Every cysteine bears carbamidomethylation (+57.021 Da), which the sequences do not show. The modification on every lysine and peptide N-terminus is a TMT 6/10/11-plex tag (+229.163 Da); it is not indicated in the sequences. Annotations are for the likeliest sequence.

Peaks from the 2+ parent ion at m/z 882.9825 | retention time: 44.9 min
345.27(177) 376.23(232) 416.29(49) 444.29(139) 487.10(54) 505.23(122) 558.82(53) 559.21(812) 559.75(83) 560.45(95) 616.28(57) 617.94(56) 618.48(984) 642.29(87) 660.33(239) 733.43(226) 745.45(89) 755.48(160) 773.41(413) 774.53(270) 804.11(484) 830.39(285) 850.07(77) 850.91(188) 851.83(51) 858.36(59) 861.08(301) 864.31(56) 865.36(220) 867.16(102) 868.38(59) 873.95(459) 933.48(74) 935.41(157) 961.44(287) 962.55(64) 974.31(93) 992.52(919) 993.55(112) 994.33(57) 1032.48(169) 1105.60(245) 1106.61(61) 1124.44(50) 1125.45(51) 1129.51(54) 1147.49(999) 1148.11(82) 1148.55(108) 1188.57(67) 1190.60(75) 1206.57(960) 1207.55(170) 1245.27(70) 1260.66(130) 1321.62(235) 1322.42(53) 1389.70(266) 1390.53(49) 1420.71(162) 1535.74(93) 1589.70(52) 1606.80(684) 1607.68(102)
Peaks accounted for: y1 376.23 | y2 505.23 | y3 618.48 | y4 733.43 | y6 935.41 | y7 992.52 | y8 1105.60 | y9 1206.57 | y10 1321.62 | y11 1420.71 | b1 345.27 | b2 444.29 | b3 559.21 | b4 660.33 | b5 773.41 | b6 830.39 | b7 961.44 | b8 1032.48 | b9 1147.49 | b10 1260.66 | b11 1389.70 | y9-H2O 1188.57 | b4-H2O 642.29 | b5-H2O 755.48 | b9-H2O 1129.51 | a2 416.29 | a5 745.45 | a7 933.48 | p-H2O²⁺ 873.95 | b5+i 774.53 | b7+i 962.55 | y7+i 993.55 | y8+i 1106.61 | y9+i 1207.55 | b11+i 1390.53
Putative peptide: DVDTLGMADIEK - 0.99
Calculated monoisotopic mass: 1763.9381 Da
Explained intensity: 74%
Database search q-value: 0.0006
Order taken from the database: none

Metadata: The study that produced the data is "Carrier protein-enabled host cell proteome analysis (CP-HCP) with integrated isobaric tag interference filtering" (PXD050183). Source species: Escherichia coli. Recorded for this sample: strain: DH5-alpha; material: cell lysate digest; medium: LB broth. Proteins were subjected to digestion with trypsin. Measured on Orbitrap Fusion (CID). Fragment m/z values are accurate only to about 0.5.